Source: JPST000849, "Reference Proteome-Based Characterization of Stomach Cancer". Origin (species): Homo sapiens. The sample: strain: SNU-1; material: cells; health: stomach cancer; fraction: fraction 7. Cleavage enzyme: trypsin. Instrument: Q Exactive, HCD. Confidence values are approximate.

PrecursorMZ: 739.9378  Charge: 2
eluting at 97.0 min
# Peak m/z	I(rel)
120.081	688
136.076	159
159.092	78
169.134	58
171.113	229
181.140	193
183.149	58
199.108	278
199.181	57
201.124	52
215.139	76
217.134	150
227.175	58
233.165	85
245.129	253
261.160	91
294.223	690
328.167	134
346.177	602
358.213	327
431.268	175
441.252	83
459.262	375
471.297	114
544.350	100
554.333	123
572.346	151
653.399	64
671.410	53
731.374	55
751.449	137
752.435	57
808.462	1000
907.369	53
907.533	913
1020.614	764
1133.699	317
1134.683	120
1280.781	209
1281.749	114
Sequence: TPFLLVGTQIDLR(+6) (confidence 0.99)
Elemental formula: C62[13C]6H113N17O19
Bonds covered: 8 of 12
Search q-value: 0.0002
Precursor neutral mass: 1477.861 Da
Order taken from the database: T1-P2, T8-D11
Ions assigned: y7 808.462, y8 907.533, y9 1020.614, y2 294.223, imm F 120.081, b3 346.177, b4 459.262, internal-PFL 358.213, y10 1133.699, b2 199.108, internal-PF 245.129, a2 171.113, y11 1280.781, y1 181.140, a4 431.268, b5 572.346, internal-PF-CO 217.134, y6 751.449, b3-H2O 328.167, b5-H2O 554.333, internal-PFLL 471.297, a5 544.350, internal-FL 261.160, internal-FL-CO 233.165, b4-H2O 441.252, b6-H2O 653.399, internal-LL 227.175, internal-LL-CO 199.181, b6 671.410